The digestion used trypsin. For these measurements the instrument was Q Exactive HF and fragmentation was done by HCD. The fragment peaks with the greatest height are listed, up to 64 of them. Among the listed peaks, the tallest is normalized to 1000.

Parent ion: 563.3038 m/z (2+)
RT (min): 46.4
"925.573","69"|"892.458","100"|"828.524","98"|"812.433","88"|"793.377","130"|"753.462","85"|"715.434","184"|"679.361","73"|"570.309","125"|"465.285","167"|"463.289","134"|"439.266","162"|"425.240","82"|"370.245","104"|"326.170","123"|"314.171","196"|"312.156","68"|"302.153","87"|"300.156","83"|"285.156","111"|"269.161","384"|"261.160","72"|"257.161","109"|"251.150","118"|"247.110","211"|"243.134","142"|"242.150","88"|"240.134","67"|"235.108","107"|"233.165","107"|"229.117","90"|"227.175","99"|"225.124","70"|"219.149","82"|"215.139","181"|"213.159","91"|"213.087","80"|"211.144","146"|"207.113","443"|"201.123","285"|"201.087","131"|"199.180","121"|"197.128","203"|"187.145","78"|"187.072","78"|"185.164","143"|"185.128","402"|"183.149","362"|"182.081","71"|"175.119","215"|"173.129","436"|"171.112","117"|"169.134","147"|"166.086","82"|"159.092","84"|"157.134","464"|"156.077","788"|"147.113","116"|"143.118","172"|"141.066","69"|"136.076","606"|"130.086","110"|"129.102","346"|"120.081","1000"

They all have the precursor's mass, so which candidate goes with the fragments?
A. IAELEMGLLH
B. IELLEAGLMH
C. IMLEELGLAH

IAELEMGLLH, option A. How many b and y ions match? 7 for A, 2 for B and 1 for C.

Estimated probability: 0.99
Ions assigned:
mz,ion
156.077,y1
157.134,a2
185.128,b2
251.150,y2-H2O
269.161,y2
302.153,MGL internal
314.171,b3
439.266,y4
570.309,y5
812.433,y7